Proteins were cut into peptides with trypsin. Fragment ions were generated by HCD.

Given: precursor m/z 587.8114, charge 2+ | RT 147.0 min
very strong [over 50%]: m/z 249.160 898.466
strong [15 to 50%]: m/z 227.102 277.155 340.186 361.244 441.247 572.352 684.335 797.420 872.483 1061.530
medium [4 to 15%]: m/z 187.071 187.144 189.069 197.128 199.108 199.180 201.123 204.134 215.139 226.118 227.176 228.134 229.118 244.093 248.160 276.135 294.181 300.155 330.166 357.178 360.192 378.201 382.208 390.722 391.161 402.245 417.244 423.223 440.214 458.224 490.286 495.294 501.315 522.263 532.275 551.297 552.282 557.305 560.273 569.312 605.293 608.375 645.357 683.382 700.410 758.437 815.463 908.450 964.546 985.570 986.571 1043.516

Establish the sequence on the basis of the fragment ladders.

The neutral mass is 1173.608 Da for the 2+ precursor at m/z 587.8114.

Start at 19.018 (water plus a proton) and follow the y series from the C-terminus:
y2 294.181: +275.163 = maybe F + K; order not shown
y3 441.247: +147.066 = F
y4 569.312: +128.065 = Q
y5 684.335: +115.023 = D
y6 797.420: +113.085 = L/I
y7 898.466: +101.046 = T
y8 1061.530: +163.064 = Y
Last y ion to MH+: 113.09 = L/I

The b ions, taken from the N-terminus, build up from a proton (1.007):
b2 277.155: +276.148 = maybe L/I + Y; order not shown
b3 378.201: +101.046 = T

Result: LYTLDQF<275.163>, incomplete where a mass is shown. L is written for L/I.

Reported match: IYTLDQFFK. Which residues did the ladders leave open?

275.163: FK, 275.163 by calculation
Total: 1173.607 Da calculated, 1173.608 Da from the precursor.

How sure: 0.99
Matched peaks:
* 187.144 = internal TL-CO
* 197.128 = internal TL-H2O
* 201.123 = internal LD-CO
* 215.139 = internal TL
* 229.118 = internal LD
* 244.093 = internal DQ
* 249.160 = a2
* 276.135 = internal QF
* 277.155 = b2
* 294.181 = y2
* 330.166 = internal TLD
* 357.178 = internal LDQ
* 360.192 = b3-H2O
* 378.201 = b3
* 391.161 = internal DQF
* 441.247 = y3
* 458.224 = internal TLDQ
* 522.263 = y8-H2O 2+
* 551.297 = y4-H2O
* 552.282 = y4-NH3
* 569.312 = y4
* 684.335 = y5
* 797.420 = y6
* 898.466 = y7
* 1043.516 = y8-H2O
* 1061.530 = y8